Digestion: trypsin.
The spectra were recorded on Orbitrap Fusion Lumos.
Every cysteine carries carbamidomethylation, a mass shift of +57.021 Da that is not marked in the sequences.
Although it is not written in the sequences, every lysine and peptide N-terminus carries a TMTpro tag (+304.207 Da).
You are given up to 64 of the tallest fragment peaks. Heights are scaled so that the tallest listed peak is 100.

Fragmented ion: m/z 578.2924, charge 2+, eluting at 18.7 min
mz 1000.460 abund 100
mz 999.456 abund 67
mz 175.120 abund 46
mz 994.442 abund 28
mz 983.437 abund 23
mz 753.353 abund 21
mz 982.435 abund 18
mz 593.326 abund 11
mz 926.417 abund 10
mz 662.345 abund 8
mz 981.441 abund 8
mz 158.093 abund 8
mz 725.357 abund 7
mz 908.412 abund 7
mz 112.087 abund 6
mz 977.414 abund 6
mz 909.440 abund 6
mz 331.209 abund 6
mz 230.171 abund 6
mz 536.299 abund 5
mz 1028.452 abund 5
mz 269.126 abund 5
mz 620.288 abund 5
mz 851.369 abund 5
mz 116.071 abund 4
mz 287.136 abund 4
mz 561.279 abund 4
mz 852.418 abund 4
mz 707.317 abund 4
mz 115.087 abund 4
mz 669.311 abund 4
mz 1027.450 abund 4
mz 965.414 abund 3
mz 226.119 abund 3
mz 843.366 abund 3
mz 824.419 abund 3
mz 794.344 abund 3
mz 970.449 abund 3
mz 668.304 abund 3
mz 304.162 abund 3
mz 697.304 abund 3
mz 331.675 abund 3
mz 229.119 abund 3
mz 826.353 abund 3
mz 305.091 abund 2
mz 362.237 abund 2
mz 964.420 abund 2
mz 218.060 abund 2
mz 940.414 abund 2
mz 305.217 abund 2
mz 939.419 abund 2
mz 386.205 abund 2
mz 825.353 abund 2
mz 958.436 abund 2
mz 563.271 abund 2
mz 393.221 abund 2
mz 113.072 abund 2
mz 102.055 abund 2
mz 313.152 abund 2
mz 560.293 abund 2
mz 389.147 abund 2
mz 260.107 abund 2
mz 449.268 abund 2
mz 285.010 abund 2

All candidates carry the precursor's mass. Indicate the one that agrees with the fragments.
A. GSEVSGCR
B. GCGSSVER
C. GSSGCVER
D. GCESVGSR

Candidate C, GSSGCVER. A count of matched b and y ions gives 5 for A, 6 for B, 12 for C and 3 for D.

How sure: near certain, 99%
What each peak is: [(175.12, "y1"), (304.16, "y2"), (563.27, "y4"), (620.29, "y5"), (707.32, "y6"), (794.34, "y7"), (362.24, "b1"), (449.27, "b2"), (536.30, "b3"), (593.33, "b4"), (753.35, "b5"), (852.42, "b6"), (158.09, "y1-NH3"), (287.14, "y2-NH3"), (386.21, "y3-NH3"), (725.36, "a5"), (305.09, "SGC internal"), (389.15, "CVE internal"), (102.06, "Imm-E"), (112.09, "Imm-R-NH3"), (305.22, "tag ion")]